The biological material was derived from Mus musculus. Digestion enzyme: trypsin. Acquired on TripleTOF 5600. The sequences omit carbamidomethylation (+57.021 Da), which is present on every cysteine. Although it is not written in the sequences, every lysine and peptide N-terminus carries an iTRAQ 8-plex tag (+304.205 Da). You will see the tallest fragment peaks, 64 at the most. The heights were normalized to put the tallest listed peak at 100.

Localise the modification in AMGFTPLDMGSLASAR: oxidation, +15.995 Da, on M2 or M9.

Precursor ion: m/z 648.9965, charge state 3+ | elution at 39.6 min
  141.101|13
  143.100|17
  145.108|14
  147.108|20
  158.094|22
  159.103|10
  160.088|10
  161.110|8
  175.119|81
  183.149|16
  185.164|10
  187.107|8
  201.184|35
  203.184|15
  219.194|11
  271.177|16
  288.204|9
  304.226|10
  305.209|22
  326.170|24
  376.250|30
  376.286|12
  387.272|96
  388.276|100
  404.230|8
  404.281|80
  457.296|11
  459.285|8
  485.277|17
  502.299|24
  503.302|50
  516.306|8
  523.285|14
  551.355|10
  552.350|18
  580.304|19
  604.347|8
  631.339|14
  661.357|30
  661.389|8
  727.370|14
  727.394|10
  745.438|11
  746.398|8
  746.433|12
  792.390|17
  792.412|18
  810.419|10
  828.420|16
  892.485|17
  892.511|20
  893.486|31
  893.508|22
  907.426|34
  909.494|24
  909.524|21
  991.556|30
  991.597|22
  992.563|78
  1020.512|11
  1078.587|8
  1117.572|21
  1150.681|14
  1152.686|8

The modification lies on M2, hence AM[Oxidation]GFTPLDMGSLASAR. Agreement with b3 at 580.304, y9 at 907.426 and y11 at 1117.572 is found for M2 but not for M9.

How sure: high
Fragment annotation:
- 175.119: y1
- 404.230: y4
- 604.347: y6
- 661.357: y7
- 792.412: y8
- 907.426: y9
- 1020.512: y10
- 1117.572: y11
- 376.250: b1
- 523.285: b2
- 580.304: b3
- 727.370: b4
- 828.420: b5
- 158.094: y1-NH3
- 459.285: b2-CH4SO
- 516.306: b3-CH4SO
- 810.419: b5-H2O
- 326.170: int. PLD